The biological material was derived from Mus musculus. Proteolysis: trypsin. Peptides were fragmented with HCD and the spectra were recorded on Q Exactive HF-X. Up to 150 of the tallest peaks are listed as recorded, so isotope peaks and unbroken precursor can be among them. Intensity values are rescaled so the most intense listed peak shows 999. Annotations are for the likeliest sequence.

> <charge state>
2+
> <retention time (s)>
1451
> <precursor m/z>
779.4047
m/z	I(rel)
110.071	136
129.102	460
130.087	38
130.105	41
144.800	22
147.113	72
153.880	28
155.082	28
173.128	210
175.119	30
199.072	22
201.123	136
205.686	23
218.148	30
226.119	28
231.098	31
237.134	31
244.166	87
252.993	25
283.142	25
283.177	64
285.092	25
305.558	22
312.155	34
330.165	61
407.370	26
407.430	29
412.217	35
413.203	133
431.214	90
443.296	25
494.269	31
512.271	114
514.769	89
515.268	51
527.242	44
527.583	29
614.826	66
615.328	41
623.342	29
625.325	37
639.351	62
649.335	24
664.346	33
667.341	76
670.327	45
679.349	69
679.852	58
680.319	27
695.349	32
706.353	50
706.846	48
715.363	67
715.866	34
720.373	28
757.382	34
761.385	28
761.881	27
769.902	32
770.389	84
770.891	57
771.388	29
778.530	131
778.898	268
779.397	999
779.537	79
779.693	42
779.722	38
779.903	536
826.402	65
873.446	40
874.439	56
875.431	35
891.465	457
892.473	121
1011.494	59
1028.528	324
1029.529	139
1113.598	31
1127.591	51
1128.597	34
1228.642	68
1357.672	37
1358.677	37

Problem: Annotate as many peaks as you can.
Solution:
- y1, 147.113
- y5, 695.349
- y7, 891.465
- y8, 1028.528
- y8++, 514.769
- y9, 1127.591
- y10, 1228.642
- y10++, 614.826
- y11, 1357.672
- y11++, 679.349
- b2, 201.123
- b3, 330.165
- b4, 431.214
- b6, 667.341
- b12++, 706.353
- y1-H2O, 129.102
- y1-NH3, 130.087
- y7-NH3, 874.439
- y8-NH3, 1011.494
- y12-NH3++, 720.373
- b3-H2O, 312.155
- b4-H2O, 413.203
- b5-H2O, 512.271
- b6-H2O, 649.335
- a2, 173.128
- int ET, 231.098
- int VH, 237.134
- imm. H, 110.071
- y1-H2O isotope, 130.105
- y8++ isotope, 515.268
- y10++ isotope, 615.328
- y11++ isotope, 679.852
- y7 isotope, 892.473
- y8 isotope, 1029.529
- y9 isotope, 1128.597
- y11 isotope, 1358.677

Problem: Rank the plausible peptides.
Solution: {"TVETVHPVRDNYK": 0.99}

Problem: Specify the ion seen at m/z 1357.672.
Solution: The signal at m/z 1357.672 corresponds to y11, namely the last 11 residues (ETVHPVRDNYK), charge 1+.